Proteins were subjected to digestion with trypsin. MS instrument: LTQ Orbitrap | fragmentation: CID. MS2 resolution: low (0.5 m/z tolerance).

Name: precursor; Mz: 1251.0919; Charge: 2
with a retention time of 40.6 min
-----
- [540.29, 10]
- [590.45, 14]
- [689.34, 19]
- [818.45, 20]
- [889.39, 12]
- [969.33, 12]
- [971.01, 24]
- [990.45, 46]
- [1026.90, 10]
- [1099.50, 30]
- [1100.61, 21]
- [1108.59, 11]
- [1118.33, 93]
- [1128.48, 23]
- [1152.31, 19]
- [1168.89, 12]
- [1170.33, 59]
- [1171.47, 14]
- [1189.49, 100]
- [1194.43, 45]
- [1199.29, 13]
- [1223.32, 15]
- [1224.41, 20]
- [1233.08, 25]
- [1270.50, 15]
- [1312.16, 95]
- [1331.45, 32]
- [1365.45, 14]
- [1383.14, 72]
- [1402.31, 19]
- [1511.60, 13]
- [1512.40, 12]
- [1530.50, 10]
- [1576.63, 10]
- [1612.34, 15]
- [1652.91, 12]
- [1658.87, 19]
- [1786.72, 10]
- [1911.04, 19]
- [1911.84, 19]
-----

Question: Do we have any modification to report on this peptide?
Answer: Reportable modification: yes; acetylation on the N-terminus.

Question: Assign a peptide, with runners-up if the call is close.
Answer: (+42.01)-ATAGDEQQQQAAAAQTAEVTEAAAK (99%)

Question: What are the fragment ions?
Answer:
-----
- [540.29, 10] [none]
- [590.45, 14] [y6]
- [689.34, 19] [y7]
- [818.45, 20] [y8]
- [889.39, 12] [y9]
- [969.33, 12] [none]
- [971.01, 24] [b9]
- [990.45, 46] [y10]
- [1026.90, 10] [none]
- [1099.50, 30] [b10 or y22-H2O++]
- [1100.61, 21] [none]
- [1108.59, 11] [y22++]
- [1118.33, 93] [y11]
- [1128.48, 23] [none]
- [1152.31, 19] [b11-H2O]
- [1168.89, 12] [none]
- [1170.33, 59] [b11]
- [1171.47, 14] [b11 isotope]
- [1189.49, 100] [y12]
- [1194.43, 45] [y24++]
- [1199.29, 13] [none]
- [1223.32, 15] [b12-H2O]
- [1224.41, 20] [b12-NH3]
- [1233.08, 25] [none]
- [1270.50, 15] [none]
- [1312.16, 95] [b13]
- [1331.45, 32] [y14]
- [1365.45, 14] [b14-H2O]
- [1383.14, 72] [none]
- [1402.31, 19] [y15]
- [1511.60, 13] [b15]
- [1512.40, 12] [b15 isotope]
- [1530.50, 10] [y16]
- [1576.63, 10] [none]
- [1612.34, 15] [b16]
- [1652.91, 12] [none]
- [1658.87, 19] [y17]
- [1786.72, 10] [y18]
- [1911.04, 19] [none]
- [1911.84, 19] [none]
-----

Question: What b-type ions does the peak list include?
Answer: b9, b11, b13, b15 and b16.

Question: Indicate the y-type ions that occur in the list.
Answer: y6, y7, y8, y9, y10, y11, y12, y14, y15, y16, y17, y18, y22 and y24.

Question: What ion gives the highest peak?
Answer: mz=1189.49; ion=y12; description=the last 12 residues (AQTAEVTEAAAK), charge 1+